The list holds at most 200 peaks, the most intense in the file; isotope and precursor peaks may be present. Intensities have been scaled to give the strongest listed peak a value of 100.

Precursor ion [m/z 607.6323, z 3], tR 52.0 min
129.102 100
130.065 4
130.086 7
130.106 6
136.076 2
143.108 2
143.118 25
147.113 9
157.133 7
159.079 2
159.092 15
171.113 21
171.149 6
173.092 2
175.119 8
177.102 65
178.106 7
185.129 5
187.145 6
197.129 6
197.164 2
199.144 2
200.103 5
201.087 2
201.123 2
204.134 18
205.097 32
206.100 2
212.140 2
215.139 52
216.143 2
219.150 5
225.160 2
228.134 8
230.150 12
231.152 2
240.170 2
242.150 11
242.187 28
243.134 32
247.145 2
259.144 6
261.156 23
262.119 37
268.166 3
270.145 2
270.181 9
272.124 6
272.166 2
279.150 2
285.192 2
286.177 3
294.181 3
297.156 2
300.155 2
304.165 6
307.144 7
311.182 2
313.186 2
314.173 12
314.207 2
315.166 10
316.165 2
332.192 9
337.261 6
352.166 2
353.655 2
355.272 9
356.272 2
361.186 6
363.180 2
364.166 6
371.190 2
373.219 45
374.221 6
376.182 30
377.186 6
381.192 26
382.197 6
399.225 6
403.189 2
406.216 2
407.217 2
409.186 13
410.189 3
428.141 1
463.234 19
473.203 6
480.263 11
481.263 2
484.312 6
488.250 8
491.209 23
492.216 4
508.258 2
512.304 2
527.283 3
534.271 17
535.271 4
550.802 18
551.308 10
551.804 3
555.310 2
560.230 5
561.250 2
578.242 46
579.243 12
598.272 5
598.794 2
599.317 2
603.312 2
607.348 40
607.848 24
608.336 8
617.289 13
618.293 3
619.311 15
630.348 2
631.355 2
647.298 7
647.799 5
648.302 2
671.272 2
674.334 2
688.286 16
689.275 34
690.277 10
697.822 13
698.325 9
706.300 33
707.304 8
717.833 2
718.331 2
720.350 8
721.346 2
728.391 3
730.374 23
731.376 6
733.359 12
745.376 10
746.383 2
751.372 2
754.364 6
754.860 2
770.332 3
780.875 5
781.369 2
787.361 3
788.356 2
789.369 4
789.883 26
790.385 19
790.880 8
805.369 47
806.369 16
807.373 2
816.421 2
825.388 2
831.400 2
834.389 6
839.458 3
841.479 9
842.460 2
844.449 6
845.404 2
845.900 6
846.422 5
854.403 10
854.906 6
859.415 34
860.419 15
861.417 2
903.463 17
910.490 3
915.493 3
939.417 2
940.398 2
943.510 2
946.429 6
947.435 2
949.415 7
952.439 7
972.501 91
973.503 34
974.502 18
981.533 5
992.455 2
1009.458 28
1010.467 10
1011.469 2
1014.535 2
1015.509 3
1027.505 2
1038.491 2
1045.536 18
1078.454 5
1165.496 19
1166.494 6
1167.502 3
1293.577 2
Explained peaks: y1-H2O (129.102) | y1-NH3 (130.086) | y1-H2O+i (130.106) | y1 (147.113) | imm W (159.092) | y2 (204.134) | a2 (215.139) | a2+i (216.143) | b2 (243.134) | a3 (286.177) | b3 (314.173) | y3-NH3 (315.166) | y3 (332.192) | y6-NH3^2 (352.166) | y7-NH3^2 (409.186) | y4 (463.234) | y5 (534.271) | y5+i (535.271) | y11^2 (647.298) | y11^2+i (647.799) | y11^2+2i (648.302) | y12^2 (697.822) | y12^2+i (698.325) | y6 (720.350) | y13^2 (754.364) | y13^2+i (754.860) | y14-H2O^2 (780.875) | y14-H2O^2+i (781.369) | y14^2 (789.883) | y14^2+i (790.385) | y14^2+2i (790.880) | y7 (834.389) | y15-H2O^2 (845.404) | y15^2 (854.403) | y15^2+i (854.906) | y8 (949.415) | y9 (1078.454) | y10 (1165.496) | y10+i (1166.494) | y10+2i (1167.502)
Best candidate: LEALTKSEDNWAMQGK (prob. 99%)
Chemical formula: C78H125N21O27S
Precursor mass error: -1.3 ppm
Cleavages seen: 15 of 15
Apparently also in the isolation window: AVAAGLNPM[+15.9949]DLK/2 at m/z 608.32, with b2 (171.113) | b3 (242.150) | b4 (313.186) | y5 (619.311) | y6 (733.359) | y8 (903.463) | y9 (974.502) | y10 (1045.536)

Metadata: The specimen is from Methylocystis hydrogenophila. Sample conditions: strain: SC2; material: cells. The digesting enzyme was trypsin. MS used: Q Exactive.